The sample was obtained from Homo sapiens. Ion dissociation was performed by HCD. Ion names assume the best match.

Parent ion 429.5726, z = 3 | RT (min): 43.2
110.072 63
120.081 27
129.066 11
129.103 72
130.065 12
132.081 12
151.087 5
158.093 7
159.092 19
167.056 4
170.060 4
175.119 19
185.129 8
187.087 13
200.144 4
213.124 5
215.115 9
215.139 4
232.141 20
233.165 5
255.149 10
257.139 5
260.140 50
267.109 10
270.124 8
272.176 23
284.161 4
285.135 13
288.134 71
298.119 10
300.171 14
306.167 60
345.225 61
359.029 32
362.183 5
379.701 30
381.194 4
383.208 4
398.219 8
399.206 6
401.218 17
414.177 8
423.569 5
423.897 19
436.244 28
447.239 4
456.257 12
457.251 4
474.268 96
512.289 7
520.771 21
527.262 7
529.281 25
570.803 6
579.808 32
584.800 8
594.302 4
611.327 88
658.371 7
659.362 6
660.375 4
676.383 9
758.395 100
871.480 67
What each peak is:
110.072,Imm-H
120.081,Imm-F
158.093,y1-NH3
159.092,Imm-W
175.119,y1
213.124,b2-NH3
215.115,y2-NH3
232.141,y2
257.139,internal-FH-CO
260.140,internal-TW-CO
267.109,internal-HE
270.124,internal-TW-H2O
272.176,internal-WL-CO
285.135,internal-FH
288.134,internal-TW
300.171,internal-WL
306.167,y5++
345.225,y3
379.701,y6++
383.208,internal-TWL-H2O
398.219,b3-H2O
399.206,b3-NH3
401.218,internal-TWL
414.177,internal-FHE
423.569,precursor-H2O+++
423.897,precursor-NH3+++
436.244,y7++
447.239,internal-WLF
456.257,y4-H2O
474.268,y4
512.289,b4-NH3
520.771,y8-NH3++
527.262,internal-LFHE
529.281,y8++
570.803,y9-H2O++
579.808,y9++
594.302,y5-NH3
611.327,y5
658.371,b5-H2O
659.362,b5-NH3
676.383,b5
758.395,y6
871.480,y7
First choice: KTWLFHEIGR (99%)
Mods: none
Error: +2.2 ppm
Matched intensity: 82%
Cleavages seen: 9 of 9
Species: Homo sapiens